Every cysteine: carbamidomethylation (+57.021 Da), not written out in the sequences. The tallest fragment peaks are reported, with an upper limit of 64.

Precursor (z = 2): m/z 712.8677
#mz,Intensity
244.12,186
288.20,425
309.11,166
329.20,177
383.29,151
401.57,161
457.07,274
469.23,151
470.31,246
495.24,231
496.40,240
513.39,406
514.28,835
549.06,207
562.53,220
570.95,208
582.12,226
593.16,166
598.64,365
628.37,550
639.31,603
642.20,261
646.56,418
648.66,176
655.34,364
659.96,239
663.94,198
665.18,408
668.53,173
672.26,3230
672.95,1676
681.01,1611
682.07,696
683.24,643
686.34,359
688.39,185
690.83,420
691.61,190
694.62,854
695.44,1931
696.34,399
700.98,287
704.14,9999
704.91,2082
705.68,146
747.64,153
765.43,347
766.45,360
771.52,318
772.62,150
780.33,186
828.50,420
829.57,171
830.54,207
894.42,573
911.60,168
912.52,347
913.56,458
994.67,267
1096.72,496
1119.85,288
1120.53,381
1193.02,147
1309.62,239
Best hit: QTVAIM(+15.99)HNPEIR
Chance of being right: 0.99
Modifications: oxidation on M6; Elemental formula: C60H101N19O19S; Precursor mass error: -2.3 ppm; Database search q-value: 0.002; From protein: 2-dehydropantoate 2-reductase (panE, A0A0H3KJ19); Position in protein: 184-195; Order not fixed by the main ion series: Q1-V3, A4-I5, P9-E10, I11-R12
Identified fragments:
| m/z | ion |
|---|---|
| 288.20 | y(2) |
| 514.28 | y(4) |
| 628.37 | y(5) |
| 765.43 | y(6) |
| 912.52 | y(7) |
| 1096.72 | y(9) |
| 329.20 | b(3) |
| 495.24 | b(5)-H2O |
| 1120.53 | b(10)-NH3 |
| 704.14 | precursor-H2O²⁺ |

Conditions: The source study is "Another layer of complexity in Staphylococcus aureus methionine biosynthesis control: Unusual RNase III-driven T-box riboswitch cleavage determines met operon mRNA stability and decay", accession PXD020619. Taxonomy: Staphylococcus aureus subsp. aureus str. Newman. Experimental condition: strain: Newman; material: cells; medium: chemically defined medium without methionine; treatment: methionine addition after methionine deprivation; dose: 10 mM methionine; time: 60 min after methionine addition; method: Orbitrap Elite, label-free. Protease used: trypsin. Fragmentation technique: CID. The fragment scans are low resolution (about ±0.5 m/z).